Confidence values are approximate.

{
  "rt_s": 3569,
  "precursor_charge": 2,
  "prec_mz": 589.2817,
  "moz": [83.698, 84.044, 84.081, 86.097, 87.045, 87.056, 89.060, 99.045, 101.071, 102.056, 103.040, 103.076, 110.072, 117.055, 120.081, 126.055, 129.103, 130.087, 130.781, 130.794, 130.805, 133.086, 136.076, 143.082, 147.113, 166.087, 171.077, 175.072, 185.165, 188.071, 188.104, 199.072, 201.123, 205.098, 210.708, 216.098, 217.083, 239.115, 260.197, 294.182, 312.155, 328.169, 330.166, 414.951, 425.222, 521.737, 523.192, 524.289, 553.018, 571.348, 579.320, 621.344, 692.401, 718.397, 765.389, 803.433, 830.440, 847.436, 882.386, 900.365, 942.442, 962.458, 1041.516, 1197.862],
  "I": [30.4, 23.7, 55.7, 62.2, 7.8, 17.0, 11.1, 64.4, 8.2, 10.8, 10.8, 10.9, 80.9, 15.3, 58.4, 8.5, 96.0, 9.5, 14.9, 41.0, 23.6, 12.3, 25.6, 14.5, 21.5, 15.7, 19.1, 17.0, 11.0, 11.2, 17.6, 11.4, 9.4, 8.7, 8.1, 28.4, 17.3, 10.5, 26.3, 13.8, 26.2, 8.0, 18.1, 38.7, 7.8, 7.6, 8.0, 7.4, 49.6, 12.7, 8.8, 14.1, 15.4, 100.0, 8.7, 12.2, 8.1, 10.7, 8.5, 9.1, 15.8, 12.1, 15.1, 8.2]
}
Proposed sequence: NTDEPPMVFK
ID confidence: near certain
Mods: none | Formula: C52H80N12O17S | Explained intensity: 38% | Backbone bonds with an ion: 7 of 9 | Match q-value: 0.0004 | Protein match: Ubiquitin carboxyl-terminal hydrolase 14 (USP14, P54578) | Taxon: Homo sapiens | Stretches of unproven order: N1-T2, M7-V8
Assignments:
| m/z | ion |
|---|---|
| 84.044 | imm. E-H2O |
| 84.081 | imm. K-NH3 |
| 87.056 | a1+ |
| 102.056 | imm. E |
| 120.081 | imm. F |
| 129.103 | y1-H2O+ |
| 130.087 | y1-NH3+ |
| 147.113 | y1+ |
| 188.104 | a2+ |
| 199.072 | b2-NH3+ |
| 216.098 | b2+ |
| 294.182 | y2+ |
| 328.169 | internal-PMV |
| 425.222 | internal-PPMV |
| 524.289 | y4+ |
| 621.344 | y5+ |
| 718.397 | y6+ |
| 847.436 | y7+ |
| 962.458 | y8+ |

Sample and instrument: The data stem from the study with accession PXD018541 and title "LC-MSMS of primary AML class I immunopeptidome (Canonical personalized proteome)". The sample is from Homo sapiens. Conditions of this sample: material: leukemic blasts; clinical group: acute myeloid leukemia; extract: MHC class I peptides. The peptides went into the measurement without being digested by a protease. The mass spectrometer was Q Exactive HF.